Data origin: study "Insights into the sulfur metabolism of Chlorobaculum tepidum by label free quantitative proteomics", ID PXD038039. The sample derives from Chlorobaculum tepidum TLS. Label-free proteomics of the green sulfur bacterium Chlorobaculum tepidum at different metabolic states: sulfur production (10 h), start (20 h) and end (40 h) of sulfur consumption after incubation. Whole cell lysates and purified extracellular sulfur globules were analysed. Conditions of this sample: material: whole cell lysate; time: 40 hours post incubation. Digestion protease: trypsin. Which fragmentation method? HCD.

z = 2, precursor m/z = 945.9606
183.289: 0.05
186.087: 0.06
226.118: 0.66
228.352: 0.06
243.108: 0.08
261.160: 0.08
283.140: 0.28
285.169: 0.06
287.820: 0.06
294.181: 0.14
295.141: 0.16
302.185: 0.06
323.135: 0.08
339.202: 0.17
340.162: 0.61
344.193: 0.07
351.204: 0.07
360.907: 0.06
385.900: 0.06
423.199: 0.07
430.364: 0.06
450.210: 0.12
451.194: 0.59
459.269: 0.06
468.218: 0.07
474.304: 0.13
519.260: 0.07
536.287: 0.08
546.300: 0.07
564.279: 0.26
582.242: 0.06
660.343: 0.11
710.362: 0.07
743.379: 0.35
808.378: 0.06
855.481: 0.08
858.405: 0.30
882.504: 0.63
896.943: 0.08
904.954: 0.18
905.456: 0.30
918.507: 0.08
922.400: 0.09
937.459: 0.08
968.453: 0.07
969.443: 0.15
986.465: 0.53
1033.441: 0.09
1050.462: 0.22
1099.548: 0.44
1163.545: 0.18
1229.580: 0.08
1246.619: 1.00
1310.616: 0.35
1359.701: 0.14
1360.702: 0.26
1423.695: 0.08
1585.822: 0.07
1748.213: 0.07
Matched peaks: 459.269 y4, 546.300 y5 +S, 660.343 y6 +N, 922.400 y8 +DM[Oxidation], 1050.462 y9 +Q, 1163.545 y10 +I, 1310.616 y11 +F, 1423.695 y12 +I, 186.087 b2 +QG, 243.108 b3 +G, 340.162 b4 +P, 468.218 b5 +Q, 743.379 y7-CH4SO, 858.405 y8-CH4SO, 986.465 y9-CH4SO, 1033.441 y9-NH3, 1099.548 y10-CH4SO, 1246.619 y11-CH4SO, 1359.701 y12-CH4SO, 323.135 b4-NH3, 450.210 b5-H2O, 451.194 b5-NH3, 564.279 b6-NH3, 710.362 b7-H2O, 283.140 int. GPQ, 339.202 int. PQI
Candidate: QGGPQIFIQDM[Oxidation]NSGQVR
P(correct): 0.99
Alternatives: n/a
Modifications: oxidation on M11
Elemental formula: C79H127N25O27S
Calculated mass: 1889.9054 Da
Explained intensity: 60%
Bonds covered: 11 of 16
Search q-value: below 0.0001
Species: Chlorobaculum tepidum
Precursor neutral mass: 1889.907 Da
Stretches of unproven order: Q1-G2, D10-M11, G14-R17